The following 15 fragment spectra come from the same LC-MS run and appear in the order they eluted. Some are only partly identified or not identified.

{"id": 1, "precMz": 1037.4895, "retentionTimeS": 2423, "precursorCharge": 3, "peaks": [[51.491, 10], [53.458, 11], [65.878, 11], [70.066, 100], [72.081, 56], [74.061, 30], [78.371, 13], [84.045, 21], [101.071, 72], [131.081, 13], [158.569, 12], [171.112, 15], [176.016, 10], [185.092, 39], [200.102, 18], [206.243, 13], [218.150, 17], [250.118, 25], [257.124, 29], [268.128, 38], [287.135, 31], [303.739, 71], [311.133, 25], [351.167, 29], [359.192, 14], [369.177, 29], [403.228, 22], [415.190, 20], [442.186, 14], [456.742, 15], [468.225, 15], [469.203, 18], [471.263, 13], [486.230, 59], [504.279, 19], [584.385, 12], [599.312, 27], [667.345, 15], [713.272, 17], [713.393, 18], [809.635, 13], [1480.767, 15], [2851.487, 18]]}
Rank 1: SAQQAITDGENGVTTPSTTPTDQAAYTNAAK with an M+1 precursor 0.65 or SAQQAITDGEN[+0.9840]GVTTPSTTPTDQAAYTNAAK 0.25
Explained peaks (best match): imm(P) = 70.066 | imm(Q) = 101.071 | b5 = 486.230 | imm(V) = 72.081 | internal PS = 185.092 | b3 = 287.135 | y1++ = 74.061 | internal QQ = 257.124 | b6 = 599.312 | y4 = 403.228 | imm(E-H2O) = 84.045 | b4 = 415.190 | y5 = 504.279 | internal AQ = 200.102 | b5-NH3 = 469.203 | y2 = 218.150 | b5-H2O = 468.225 | y6 = 667.345 | internal GVTT = 359.192 | a2 = 131.081

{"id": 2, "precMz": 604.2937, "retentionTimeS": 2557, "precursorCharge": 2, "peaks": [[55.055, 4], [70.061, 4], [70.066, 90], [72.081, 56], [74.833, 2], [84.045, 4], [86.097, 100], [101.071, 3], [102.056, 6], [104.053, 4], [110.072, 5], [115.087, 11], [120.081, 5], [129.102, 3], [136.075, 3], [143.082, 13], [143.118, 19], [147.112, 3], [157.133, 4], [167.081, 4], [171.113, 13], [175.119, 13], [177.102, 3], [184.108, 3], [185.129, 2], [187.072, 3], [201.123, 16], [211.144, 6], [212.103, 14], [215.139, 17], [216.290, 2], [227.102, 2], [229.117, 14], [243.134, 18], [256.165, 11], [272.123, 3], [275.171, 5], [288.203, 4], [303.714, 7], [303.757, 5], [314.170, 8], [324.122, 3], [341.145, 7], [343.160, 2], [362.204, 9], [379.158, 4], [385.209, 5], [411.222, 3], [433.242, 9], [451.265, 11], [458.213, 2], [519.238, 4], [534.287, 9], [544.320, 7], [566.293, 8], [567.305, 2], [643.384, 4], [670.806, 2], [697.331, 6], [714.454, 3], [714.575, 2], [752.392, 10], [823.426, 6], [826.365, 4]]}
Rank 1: VAPNEMDYLR 0.90
Explained peaks: imm(L/I) = 86.097 | imm(P) = 70.066 | imm(V) = 72.081 | a2 = 143.118 | internal PN = 212.103 | b2 = 171.113 | y1 = 175.119 | y3 = 451.265 | y4 = 566.293 | internal PNE = 341.145 | imm(E) = 102.056 | y5 = 697.331 | imm(M) = 104.053 | y2 = 288.203 | imm(E-H2O) = 84.045 | y8++ = 519.238 | imm(Y) = 136.075 | internal PN-CO = 184.108

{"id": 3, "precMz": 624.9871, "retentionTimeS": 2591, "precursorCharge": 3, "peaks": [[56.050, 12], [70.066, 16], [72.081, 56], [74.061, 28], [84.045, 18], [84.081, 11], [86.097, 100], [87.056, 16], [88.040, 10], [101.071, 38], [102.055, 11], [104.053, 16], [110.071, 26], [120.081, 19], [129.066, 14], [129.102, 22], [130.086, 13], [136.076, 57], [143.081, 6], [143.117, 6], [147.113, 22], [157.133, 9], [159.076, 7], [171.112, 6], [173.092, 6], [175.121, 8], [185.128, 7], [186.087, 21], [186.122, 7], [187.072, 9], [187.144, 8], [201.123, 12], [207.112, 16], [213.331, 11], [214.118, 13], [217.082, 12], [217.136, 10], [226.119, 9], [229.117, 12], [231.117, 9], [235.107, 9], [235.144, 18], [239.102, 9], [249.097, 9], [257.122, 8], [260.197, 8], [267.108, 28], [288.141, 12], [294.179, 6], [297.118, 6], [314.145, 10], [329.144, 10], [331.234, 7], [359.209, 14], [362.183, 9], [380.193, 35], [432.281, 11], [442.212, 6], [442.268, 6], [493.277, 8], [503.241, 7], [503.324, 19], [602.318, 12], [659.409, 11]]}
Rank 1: AGQGQIDAATDANGVATALK with an M+1 precursor 0.95
Explained peaks: imm(L/I) = 86.097 | imm(V) = 72.081 | a2 = 101.071 | y1++ = 74.061 | y1-H2O = 129.102 | y1 = 147.113 | y5 = 503.324 | imm(Q-NH3) = 84.045 | imm(N) = 87.056 | b2 = 129.066 | y1-NH3 = 130.086 | imm(K-NH3) = 84.081 | y4 = 432.281 | y7 = 659.409 | imm(D) = 88.040 | b4 = 314.145 | y2 = 260.197 | b3 = 257.122 | y3 = 331.234 | b4-NH3 = 297.118

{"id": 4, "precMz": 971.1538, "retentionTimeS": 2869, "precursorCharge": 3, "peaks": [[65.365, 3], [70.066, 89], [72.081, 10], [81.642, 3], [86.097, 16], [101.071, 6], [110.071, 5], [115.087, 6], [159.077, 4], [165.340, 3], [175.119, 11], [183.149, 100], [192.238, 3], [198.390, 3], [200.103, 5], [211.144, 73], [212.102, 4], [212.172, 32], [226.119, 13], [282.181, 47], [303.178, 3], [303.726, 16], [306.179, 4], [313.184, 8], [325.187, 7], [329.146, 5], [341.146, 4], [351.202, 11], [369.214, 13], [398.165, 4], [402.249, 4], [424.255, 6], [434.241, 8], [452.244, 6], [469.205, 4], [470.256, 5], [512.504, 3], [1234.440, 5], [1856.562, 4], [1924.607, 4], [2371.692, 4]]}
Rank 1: PLASTSSALDPQVVGQEHYEVATEVQR 0.90
Explained peaks: a2 = 183.149 | imm(P) = 70.066 | b2 = 211.144 | b3 = 282.181 | imm(L/I) = 86.097 | b4 = 369.214 | internal PQ = 226.119 | y1 = 175.119 | b4-H2O = 351.202 | imm(V) = 72.081 | internal PQV = 325.187 | imm(Q) = 101.071 | internal PQVV = 424.255 | imm(H) = 110.071 | b5 = 470.256 | y3 = 402.249 | internal DPQ = 341.146 | internal AS = 159.077 | y2 = 303.178

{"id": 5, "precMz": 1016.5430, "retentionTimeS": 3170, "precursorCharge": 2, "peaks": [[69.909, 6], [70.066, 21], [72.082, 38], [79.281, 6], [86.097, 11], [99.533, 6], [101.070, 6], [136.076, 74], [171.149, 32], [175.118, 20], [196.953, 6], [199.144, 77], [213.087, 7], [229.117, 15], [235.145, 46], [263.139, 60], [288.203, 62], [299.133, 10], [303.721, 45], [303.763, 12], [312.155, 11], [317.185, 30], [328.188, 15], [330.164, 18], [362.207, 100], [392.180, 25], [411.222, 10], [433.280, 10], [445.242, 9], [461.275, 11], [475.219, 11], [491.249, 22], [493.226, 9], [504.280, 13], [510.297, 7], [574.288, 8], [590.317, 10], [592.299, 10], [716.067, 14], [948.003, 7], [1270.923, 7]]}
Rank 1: VVYVETPSNPTLQVTDIR with an M+1 precursor 0.85
Explained peaks: b3 = 362.207 | b2 = 199.144 | imm(Y) = 136.076 | y2 = 288.203 | internal VY = 263.139 | internal VY-CO = 235.145 | imm(V) = 72.082 | a2 = 171.149 | internal YVE = 392.180 | internal VYVE = 491.249 | imm(P) = 70.066 | y1 = 175.118 | internal VET = 330.164 | internal VE = 229.117 | y4 = 504.280 | internal VET-H2O = 312.155 | imm(L/I) = 86.097 | b4 = 461.275 | b5 = 590.317 | a4 = 433.280 | internal PSN = 299.133 | internal YVET = 493.226 | imm(Q) = 101.070

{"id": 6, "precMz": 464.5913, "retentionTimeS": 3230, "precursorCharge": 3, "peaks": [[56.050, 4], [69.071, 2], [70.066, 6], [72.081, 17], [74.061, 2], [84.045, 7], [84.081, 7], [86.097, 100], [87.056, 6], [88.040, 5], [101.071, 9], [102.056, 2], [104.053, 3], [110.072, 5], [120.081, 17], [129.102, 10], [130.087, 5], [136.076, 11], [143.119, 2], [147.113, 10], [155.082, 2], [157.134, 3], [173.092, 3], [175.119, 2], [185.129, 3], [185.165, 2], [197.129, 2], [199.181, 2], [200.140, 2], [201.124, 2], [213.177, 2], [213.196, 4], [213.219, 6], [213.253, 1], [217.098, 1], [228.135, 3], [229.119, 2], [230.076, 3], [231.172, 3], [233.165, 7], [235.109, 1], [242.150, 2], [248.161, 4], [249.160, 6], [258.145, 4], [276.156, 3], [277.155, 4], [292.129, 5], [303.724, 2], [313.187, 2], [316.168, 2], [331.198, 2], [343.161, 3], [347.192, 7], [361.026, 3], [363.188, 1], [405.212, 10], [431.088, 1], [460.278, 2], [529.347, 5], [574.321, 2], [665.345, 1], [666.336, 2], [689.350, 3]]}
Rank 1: LYQLALDNLAEK with an M+1 precursor 0.99
Explained peaks: imm(L/I) = 86.097 | imm(Y) = 136.076 | b3 = 405.212 | y1 = 147.113 | y1-H2O = 129.102 | imm(Q) = 101.071 | imm(K-NH3) = 84.081 | imm(E-H2O) = 84.045 | y3 = 347.192 | a2 = 249.160 | imm(N) = 87.056 | imm(D) = 88.040 | internal YQ = 292.129 | y1-NH3 = 130.087 | b2 = 277.155 | y2-H2O = 258.145 | internal LA = 185.129 | internal LDN = 343.161 | y2 = 276.156 | internal LA-CO = 157.134 | internal DN = 230.076 | internal NL = 228.135 | y6 = 689.350 | internal LD = 229.119 | y4 = 460.278 | internal NL-CO = 200.140 | y5 = 574.321 | internal QLA = 313.187 | y1++ = 74.061 | internal QL = 242.150 | imm(E) = 102.056 | internal LD-CO = 201.124

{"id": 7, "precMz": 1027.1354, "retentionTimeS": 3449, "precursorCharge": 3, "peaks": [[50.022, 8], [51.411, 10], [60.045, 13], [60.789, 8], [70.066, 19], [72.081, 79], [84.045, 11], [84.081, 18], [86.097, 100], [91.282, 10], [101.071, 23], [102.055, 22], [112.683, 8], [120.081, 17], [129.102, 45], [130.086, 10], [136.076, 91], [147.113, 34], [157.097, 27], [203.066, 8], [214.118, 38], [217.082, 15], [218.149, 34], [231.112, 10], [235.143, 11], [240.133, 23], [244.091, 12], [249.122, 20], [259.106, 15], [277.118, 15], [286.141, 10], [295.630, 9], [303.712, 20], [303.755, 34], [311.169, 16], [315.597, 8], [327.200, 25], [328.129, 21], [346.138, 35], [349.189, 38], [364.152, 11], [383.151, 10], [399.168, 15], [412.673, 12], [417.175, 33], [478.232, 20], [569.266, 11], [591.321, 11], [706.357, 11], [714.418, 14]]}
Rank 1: EFSAPAAAGEDTIVYSDQSEYAANLEMAK with an M+1 precursor 0.90
Explained peaks: imm(L/I) = 86.097 | imm(Y) = 136.076 | imm(V) = 72.081 | y1-H2O = 129.102 | y3 = 349.189 | internal AAA = 214.118 | b3-H2O = 346.138 | y1 = 147.113 | y2 = 218.149 | b4-H2O = 417.175 | internal APA = 240.133 | imm(Q) = 101.071 | a1 = 102.055 | a2 = 249.122 | y4 = 478.232 | imm(P) = 70.066 | imm(K-NH3) = 84.081 | imm(F) = 120.081 | internal APAA = 311.169 | internal DT = 217.082 | b2 = 277.118 | b2-H2O = 259.106 | imm(S) = 60.045 | internal DQ = 244.091 | y5 = 591.321 | imm(E-H2O) = 84.045 | b3 = 364.152 | y1-NH3 = 130.086 | internal SD = 203.066

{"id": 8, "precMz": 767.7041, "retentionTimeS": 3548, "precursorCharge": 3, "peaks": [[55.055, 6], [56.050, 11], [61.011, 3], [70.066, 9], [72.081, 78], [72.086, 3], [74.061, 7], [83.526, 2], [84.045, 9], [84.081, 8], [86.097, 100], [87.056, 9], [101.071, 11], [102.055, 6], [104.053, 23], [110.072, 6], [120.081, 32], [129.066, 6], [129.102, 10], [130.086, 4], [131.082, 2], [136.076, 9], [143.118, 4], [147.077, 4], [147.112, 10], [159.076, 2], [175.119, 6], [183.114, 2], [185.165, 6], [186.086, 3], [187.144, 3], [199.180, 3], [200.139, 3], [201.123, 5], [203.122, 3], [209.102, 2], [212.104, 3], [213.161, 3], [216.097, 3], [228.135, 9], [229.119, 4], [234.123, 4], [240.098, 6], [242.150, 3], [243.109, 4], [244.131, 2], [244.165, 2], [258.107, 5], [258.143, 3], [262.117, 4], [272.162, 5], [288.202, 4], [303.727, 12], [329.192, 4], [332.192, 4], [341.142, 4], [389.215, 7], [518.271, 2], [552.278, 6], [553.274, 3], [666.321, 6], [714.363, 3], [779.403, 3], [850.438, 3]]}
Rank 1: EQTSQNTGMVLNFALNYGGQK with an M+1 precursor 0.85
Explained peaks: imm(L/I) = 86.097 | imm(V) = 72.081 | imm(F) = 120.081 | imm(M) = 104.053 | imm(Q) = 101.071 | y1-H2O = 129.102 | y1 = 147.112 | imm(N) = 87.056 | internal LN = 228.135 | imm(E-H2O) = 84.045 | imm(Y) = 136.076 | imm(K-NH3) = 84.081 | y1++ = 74.061 | y4 = 389.215 | a1 = 102.055 | y6 = 666.321 | b2-H2O = 240.098 | y5 = 552.278 | internal VL-CO = 185.165 | b2 = 258.107 | y3 = 332.192 | internal NF = 262.117 | y1-NH3 = 130.086 | internal QN = 243.109 | internal NF-CO = 234.123 | b3-H2O = 341.142 | internal VL = 213.161 | internal SQ = 216.097 | y7 = 779.403 | internal GQ = 186.086 | y8 = 850.438 | internal LN-CO = 200.139 | y2-NH3 = 258.143 | internal TG = 159.076 | internal TG-CO = 131.082

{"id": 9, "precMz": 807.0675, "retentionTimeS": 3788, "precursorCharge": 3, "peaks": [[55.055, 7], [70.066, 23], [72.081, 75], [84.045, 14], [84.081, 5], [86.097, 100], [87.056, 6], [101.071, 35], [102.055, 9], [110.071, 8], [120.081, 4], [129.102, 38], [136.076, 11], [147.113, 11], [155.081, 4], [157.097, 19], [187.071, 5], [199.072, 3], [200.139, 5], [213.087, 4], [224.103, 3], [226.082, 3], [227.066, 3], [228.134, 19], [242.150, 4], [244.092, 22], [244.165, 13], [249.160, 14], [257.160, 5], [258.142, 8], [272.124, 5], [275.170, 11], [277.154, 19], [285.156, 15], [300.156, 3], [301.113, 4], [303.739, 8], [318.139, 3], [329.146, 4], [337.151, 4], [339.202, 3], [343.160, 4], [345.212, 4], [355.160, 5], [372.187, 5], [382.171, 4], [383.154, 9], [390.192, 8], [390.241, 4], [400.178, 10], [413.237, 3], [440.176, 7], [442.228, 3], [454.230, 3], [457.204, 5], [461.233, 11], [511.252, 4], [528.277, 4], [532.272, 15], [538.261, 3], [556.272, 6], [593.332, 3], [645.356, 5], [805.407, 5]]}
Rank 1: no confident match

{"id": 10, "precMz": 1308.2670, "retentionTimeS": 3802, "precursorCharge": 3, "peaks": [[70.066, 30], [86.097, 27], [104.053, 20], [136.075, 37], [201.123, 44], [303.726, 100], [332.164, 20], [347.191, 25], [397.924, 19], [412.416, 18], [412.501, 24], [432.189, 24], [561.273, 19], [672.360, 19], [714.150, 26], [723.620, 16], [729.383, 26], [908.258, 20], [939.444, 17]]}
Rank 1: TVMLDQGIYGGQMNNTAEVENYPGYNSIMGPDLAEK with an M+3 precursor 0.35 or TVMLDQGIYGGQMNNTAEVEN[+0.9840]YPGYNSIMGPDLAEK with an M+2 precursor 0.05 or TVMLDQGIYGGQMN[+0.9840]NTAEVENYPGYNSIMGPDLAEK with an M+2 precursor 0.05 or TVMLDQGIYGGQMNN[+0.9840]TAEVENYPGYNSIMGPDLAEK with an M+2 precursor 0.05
Explained peaks (best match): b2 = 201.123 | imm(Y) = 136.075 | imm(P) = 70.066 | imm(L/I) = 86.097 | y7 = 729.383 | y3 = 347.191 | internal NYPG = 432.189 | imm(M) = 104.053 | b3 = 332.164 | y6 = 672.360

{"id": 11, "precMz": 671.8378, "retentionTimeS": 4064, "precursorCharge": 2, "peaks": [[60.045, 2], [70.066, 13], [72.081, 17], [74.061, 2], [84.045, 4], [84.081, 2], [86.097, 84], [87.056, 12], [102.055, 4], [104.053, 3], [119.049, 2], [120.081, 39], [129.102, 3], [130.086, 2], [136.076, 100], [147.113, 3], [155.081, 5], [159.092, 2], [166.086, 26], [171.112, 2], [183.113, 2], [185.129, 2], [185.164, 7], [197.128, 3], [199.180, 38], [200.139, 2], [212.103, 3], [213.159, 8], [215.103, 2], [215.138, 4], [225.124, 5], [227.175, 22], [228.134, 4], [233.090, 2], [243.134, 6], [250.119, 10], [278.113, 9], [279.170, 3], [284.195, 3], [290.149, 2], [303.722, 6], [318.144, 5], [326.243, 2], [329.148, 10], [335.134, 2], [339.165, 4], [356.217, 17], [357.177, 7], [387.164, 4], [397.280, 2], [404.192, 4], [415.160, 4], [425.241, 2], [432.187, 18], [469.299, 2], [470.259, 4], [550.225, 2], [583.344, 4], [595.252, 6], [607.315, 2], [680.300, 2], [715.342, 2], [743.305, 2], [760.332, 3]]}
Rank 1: IIELNPGYNYF 0.99
Explained peaks: imm(Y) = 136.076 | imm(L/I) = 86.097 | imm(F) = 120.081 | a2 = 199.180 | y1 = 166.086 | b2 = 227.175 | internal NPGY = 432.187 | b3 = 356.217 | imm(P) = 70.066 | imm(N) = 87.056 | internal YN-CO = 250.119 | y2 = 329.148 | internal YN = 278.113 | internal ELN = 357.177 | internal IE = 243.134 | internal PGYNY = 595.252 | internal PGY = 318.144 | internal IE-H2O = 225.124 | internal PG = 155.081 | imm(E) = 102.055 | internal LN = 228.134 | internal IELN = 470.259 | internal IE-CO = 215.138 | b5 = 583.344 | internal ELN-H2O = 339.165 | imm(E-H2O) = 84.045 | internal NP = 212.103 | y6 = 760.332 | b4 = 469.299 | internal GYN = 335.134 | internal LN-CO = 200.139 | y6-NH3 = 743.305

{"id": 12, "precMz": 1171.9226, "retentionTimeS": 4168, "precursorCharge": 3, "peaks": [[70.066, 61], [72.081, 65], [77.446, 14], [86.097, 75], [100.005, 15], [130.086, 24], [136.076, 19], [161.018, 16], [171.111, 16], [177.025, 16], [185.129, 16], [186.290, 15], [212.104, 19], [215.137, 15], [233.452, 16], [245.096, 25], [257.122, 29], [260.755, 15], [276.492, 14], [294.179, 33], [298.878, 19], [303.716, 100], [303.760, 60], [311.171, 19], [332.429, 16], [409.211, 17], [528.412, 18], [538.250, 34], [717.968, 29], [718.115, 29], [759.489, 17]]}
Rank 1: AQGLVQISDPAVLTPM[+15.9949]INEVLDDNPQSIEDFK with an M+1 precursor 0.55
Explained peaks: imm(L/I) = 86.097 | imm(V) = 72.081 | imm(P) = 70.066 | y4 = 538.250 | y2 = 294.179 | b3 = 257.122 | y1-NH3 = 130.086 | y3 = 409.211

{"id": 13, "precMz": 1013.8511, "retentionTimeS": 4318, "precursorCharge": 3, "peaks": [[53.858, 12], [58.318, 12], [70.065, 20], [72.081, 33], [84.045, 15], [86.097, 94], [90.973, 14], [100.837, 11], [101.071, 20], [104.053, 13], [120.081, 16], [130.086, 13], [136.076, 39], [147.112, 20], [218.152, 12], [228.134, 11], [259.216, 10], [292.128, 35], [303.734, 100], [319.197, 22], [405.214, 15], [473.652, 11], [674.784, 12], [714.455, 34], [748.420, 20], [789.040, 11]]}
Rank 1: YQLEANSVDLIGESSGAQLAMLTAASVTAK with an M+1 precursor 0.60
Explained peaks: imm(L/I) = 86.097 | imm(Y) = 136.076 | b2 = 292.128 | imm(V) = 72.081 | y3 = 319.197 | imm(Q) = 101.071 | y8 = 748.420 | y1 = 147.112 | b3 = 405.214 | imm(E-H2O) = 84.045 | imm(M) = 104.053 | y1-NH3 = 130.086 | y2 = 218.152

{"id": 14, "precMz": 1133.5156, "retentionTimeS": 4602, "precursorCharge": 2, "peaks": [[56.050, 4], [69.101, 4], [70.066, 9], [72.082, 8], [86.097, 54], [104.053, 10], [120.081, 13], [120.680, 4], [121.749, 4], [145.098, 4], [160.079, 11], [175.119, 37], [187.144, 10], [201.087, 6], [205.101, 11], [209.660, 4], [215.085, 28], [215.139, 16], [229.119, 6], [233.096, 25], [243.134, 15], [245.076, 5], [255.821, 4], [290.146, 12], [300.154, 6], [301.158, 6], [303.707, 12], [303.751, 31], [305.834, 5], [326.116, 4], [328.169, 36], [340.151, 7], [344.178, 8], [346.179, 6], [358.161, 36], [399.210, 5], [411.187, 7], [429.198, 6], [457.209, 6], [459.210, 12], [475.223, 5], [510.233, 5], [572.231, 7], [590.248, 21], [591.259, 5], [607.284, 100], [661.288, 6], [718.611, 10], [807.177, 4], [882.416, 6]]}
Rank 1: MTLEDLAEADFFFQPGYDR with an M+1 precursor 0.99
Explained peaks: y5 = 607.284 | imm(L/I) = 86.097 | y1 = 175.119 | internal LED = 358.161 | b3-H2O = 328.169 | b2-H2O = 215.085 | b2 = 233.096 | b5 = 590.248 | internal TL = 215.139 | internal LE = 243.134 | imm(F) = 120.081 | y2 = 290.146 | internal TLED = 459.210 | a2 = 205.101 | imm(M) = 104.053 | internal TL-CO = 187.144 | imm(P) = 70.066 | internal LED-H2O = 340.151 | internal DL = 229.119 | internal DLA = 300.154 | b4-H2O = 457.209 | b3 = 346.179 | internal AE = 201.087 | y7 = 882.416 | internal EDLA = 429.198 | internal ED = 245.076 | b4 = 475.223 | y4 = 510.233

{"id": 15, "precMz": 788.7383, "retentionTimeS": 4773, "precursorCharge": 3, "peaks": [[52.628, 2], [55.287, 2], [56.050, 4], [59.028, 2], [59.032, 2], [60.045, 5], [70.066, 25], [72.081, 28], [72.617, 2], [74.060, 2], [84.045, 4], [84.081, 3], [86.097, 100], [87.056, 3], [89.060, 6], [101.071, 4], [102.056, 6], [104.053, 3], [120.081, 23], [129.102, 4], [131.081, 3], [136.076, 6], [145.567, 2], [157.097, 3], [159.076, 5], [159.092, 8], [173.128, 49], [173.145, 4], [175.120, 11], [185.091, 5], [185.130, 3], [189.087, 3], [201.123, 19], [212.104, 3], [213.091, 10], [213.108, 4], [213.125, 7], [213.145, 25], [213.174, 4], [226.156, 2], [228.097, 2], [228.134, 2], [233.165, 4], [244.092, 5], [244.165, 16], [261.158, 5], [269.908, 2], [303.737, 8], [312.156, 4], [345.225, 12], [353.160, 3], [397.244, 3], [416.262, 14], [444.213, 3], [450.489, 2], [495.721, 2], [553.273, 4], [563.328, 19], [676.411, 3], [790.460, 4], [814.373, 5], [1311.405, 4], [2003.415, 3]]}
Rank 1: TVPSWSLGADLASASENLFAGLR with an M+2 precursor 0.85
Explained peaks: imm(L/I) = 86.097 | a2 = 173.128 | imm(V) = 72.081 | imm(P) = 70.066 | imm(F) = 120.081 | b2 = 201.123 | y5 = 563.328 | y4 = 416.262 | y3 = 345.225 | y1 = 175.120 | imm(W) = 159.092 | imm(E) = 102.056 | internal EN = 244.092 | internal AS = 159.076 | internal LF = 261.158 | internal PS = 185.091 | imm(S) = 60.045 | internal LF-CO = 233.165 | imm(E-H2O) = 84.045 | y7 = 790.460 | b5-H2O = 553.273 | y6 = 676.411 | internal PS-CO = 157.097 | imm(N) = 87.056 | internal AS-CO = 131.081 | internal LA = 185.130 | internal NL = 228.134 | a1 = 74.060

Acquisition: The biological material was derived from Fructobacillus tropaeoli. The sample: strain: CRL 2034; material: cell-free extract; medium: MRSf; time: 24 h growth; extract: size-exclusion chromatography selenium peak fraction, trypsin digest. Enzymatic digestion was performed using trypsin. Spectra were acquired by HCD fragmentation; the instrument was Q Exactive HF.